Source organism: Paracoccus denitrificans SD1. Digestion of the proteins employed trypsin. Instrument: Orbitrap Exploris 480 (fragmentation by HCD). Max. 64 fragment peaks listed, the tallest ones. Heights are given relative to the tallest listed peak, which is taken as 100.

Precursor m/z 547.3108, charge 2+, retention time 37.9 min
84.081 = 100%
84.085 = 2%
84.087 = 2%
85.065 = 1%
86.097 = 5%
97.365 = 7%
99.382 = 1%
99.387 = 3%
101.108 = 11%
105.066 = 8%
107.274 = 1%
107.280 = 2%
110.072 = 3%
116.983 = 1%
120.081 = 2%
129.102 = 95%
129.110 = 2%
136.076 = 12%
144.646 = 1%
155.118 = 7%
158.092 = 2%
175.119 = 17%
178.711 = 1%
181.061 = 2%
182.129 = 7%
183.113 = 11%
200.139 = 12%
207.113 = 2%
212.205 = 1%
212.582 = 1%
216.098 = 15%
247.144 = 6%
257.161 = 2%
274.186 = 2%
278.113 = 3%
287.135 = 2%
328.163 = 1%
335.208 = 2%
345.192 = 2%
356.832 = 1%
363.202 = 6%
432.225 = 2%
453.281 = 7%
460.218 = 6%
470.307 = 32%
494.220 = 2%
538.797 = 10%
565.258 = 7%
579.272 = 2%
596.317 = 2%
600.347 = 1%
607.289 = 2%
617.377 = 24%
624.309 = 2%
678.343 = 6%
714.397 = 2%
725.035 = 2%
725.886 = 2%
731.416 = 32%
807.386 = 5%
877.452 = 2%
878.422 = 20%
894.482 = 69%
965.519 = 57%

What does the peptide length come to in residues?
The peptide is 9 residues long.

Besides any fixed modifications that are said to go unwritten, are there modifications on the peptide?
None.

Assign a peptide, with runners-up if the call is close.
KAYNFPVVR
Estimated confidence: firm
Not ruled out: none in contention

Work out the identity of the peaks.
84.081 is imm(K-NH3); 101.108 is a1; 120.081 is imm(F); 136.076 is imm(Y); 158.092 is y1-NH3; 175.119 is y1; 182.129 is b2-H2O; 183.113 is b2-NH3; 200.139 is b2; 257.161 is y2-NH3; 274.186 is y2; 278.113 is int YN; 335.208 is a3; 345.192 is b3-H2O; 363.202 is b3; 453.281 is y4-NH3; 460.218 is b4-NH3; 470.307 is y4; 538.797 is precursor-NH3^2; 596.317 is a5; 600.347 is y5-NH3; 607.289 is b5-NH3; 617.377 is y5; 624.309 is b5; 714.397 is y6-NH3; 731.416 is y6; 877.452 is y7-NH3; 894.482 is y7; 965.519 is y8
Likely also present: SQAELAGMMR/2 at m/z 547.26, with 216.098 is b2; 287.135 is b3; 494.220 is y4; 565.258 is y5; 678.343 is y6; 807.386 is y7; 878.422 is y8